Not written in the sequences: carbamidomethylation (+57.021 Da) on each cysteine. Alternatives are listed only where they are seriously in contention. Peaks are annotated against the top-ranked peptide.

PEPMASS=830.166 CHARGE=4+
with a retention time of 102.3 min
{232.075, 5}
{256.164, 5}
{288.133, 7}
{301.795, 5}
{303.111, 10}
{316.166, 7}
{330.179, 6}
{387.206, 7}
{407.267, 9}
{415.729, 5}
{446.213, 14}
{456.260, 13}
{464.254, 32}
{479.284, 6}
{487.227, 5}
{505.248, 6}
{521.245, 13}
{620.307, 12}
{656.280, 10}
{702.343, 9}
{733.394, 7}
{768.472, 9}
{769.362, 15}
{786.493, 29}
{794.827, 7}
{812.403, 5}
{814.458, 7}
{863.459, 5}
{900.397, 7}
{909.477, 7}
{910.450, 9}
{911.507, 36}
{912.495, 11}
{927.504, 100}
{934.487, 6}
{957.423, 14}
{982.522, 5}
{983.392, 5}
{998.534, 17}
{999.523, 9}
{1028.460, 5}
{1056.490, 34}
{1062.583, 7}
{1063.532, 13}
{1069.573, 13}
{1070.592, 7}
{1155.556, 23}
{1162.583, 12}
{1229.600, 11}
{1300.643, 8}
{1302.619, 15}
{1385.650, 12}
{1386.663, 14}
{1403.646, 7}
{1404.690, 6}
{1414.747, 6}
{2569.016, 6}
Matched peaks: 232.075 internal AC, 256.164 internal GVV, 288.133 internal TW, 303.111 internal ACA, 316.166 internal AIM, 387.206 internal MGVV, 407.267 internal PPLV, 415.729 y7^2+, 446.213 y3-H2O, 464.254 y8^2+, 521.245 y4, 620.307 y5, 656.280 b6, 702.343 b13^2+, 733.394 y6, 769.362 b7, 900.397 b8, 909.477 y8-H2O, 927.504 y8, 957.423 b9, 998.534 y9, 1056.490 b10, 1069.573 y10, 1155.556 b11, 1229.600 y11, 1300.643 y12, 1302.619 b12, 1385.650 b13-H2O, 1386.663 b13-NH3
Peptide call: FGENHAIMGVVFTWIMALACAAPPLVGW(ox)SR
Match probability: 99%
PTMs: oxidation on W28; Chemical formula: C153H229N39O38S3; Explained intensity: 63%; Cleavages seen: 17 of 29; Taxon: Mus musculus; Observed mass: 3316.635 Da; Order not shown by the fragments: F1-A6, W14-L18, G27-R30

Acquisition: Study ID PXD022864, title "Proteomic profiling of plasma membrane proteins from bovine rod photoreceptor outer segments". Organisms in this study: Bos taurus and Mus musculus. The proteins underwent trypsin digestion. The instrument in this experiment was Q Exactive HF; ions were fragmented by HCD.